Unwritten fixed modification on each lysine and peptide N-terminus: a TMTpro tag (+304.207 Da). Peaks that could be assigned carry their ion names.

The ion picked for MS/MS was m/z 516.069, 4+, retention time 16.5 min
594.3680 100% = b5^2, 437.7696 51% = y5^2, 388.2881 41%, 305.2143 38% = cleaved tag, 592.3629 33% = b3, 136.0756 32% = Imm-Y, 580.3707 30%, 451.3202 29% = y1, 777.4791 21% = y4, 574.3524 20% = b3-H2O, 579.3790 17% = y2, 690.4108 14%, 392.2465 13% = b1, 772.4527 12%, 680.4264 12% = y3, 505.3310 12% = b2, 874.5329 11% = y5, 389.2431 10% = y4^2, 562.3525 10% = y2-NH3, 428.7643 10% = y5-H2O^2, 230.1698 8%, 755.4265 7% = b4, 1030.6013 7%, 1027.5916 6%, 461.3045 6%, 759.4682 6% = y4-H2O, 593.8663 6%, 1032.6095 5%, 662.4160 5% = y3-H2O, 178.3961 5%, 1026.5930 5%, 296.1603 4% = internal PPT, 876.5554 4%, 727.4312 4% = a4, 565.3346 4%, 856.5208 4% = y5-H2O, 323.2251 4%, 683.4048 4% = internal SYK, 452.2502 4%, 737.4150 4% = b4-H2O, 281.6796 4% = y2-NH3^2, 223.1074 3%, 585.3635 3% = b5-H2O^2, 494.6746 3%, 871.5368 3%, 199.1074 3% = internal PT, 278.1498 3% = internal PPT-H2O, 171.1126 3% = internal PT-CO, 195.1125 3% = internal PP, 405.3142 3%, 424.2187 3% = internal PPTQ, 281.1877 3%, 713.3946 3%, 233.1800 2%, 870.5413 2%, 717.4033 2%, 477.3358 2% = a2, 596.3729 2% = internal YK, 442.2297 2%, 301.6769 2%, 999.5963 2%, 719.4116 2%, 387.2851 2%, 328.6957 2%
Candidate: SISYKPPTQK
Est. probability: 0.99
Mods: only the fixed ones; Chemical formula: C76[13C]21H160N16[15N]6O25; Intensity explained: 71%; Bond coverage: 9 of 9; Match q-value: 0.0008; Protein: Signal recognition particle subunit SRP21 (SRP21, P32342); Residues: 27-36; Species: Saccharomyces cerevisiae; Peptide ends: one end was not made by the enzyme

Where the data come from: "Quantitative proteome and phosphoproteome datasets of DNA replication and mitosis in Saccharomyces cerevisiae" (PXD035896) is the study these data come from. Sample source (organism): Saccharomyces cerevisiae. Cells harvested by centrifugation, rinsed with 20% TCA, digested, TMT-labelled and multiplexed; proteome and phosphopeptide-enriched fractions analysed on Orbitrap Fusion Lumos and Orbitrap Eclipse. Conditions of this sample: strain: W303; material: cells; genotype: wild type; medium: YEPD (yeast extract, peptone, glucose); method: TMT isobaric labelling. Cleavage enzyme: trypsin. MS2 fragmentation method: HCD.